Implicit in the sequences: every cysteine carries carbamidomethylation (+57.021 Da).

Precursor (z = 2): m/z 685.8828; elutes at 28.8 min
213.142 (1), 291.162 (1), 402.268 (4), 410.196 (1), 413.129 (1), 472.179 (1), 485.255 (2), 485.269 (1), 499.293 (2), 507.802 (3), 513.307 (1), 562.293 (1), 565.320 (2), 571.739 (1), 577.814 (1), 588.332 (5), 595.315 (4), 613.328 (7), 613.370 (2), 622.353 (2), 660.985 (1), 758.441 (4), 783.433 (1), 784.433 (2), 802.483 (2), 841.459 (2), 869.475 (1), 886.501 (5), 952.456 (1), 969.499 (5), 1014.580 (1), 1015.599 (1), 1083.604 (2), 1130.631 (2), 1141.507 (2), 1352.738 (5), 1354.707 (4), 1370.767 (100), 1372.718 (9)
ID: AGIDKQAVGEIAAK [90%]
Molecular formula: C59H103N17O20 | Backbone bonds with an ion: 6 of 13 | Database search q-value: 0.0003 | From protein: Large ribosomal subunit protein uL6 (rplF, B8H4E9) | Protein positions: 134-147 | Precursor neutral mass: 1369.751 Da | Termini: one end was not made by the enzyme
Annotated peaks:
| m/z | ion |
|---|---|
| 1370.767 | p+ |
| 613.328 | b6+ |
| 886.501 | y9+ |
| 969.499 | b10+ |
| 588.332 | y6+ |
| 402.268 | y4+ |
| 758.441 | y8+ |
| 595.315 | b6-H2O+ |
| 507.802 | y10++ |
| 485.255 | b10++ |
| 565.320 | y11++ |
| 499.293 | y10-NH3++ |
| 869.475 | y9-NH3+ |
| 485.269 | b5+ |
| 1014.580 | y10+ |
| 952.456 | b10-NH3+ |
| 513.307 | y5-H2O+ |
| 783.433 | b8+ |

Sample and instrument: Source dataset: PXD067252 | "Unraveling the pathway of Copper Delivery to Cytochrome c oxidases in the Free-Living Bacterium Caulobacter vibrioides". Taxonomy: Caulobacter vibrioides NA1000. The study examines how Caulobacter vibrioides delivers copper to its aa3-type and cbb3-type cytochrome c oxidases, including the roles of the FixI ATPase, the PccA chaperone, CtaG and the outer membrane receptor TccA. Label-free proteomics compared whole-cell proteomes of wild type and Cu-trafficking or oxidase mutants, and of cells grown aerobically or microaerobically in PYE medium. Sample details: strain: NA1000; material: whole cells. Protease for the digest: trypsin. Analysis was carried out on timsTOF Pro.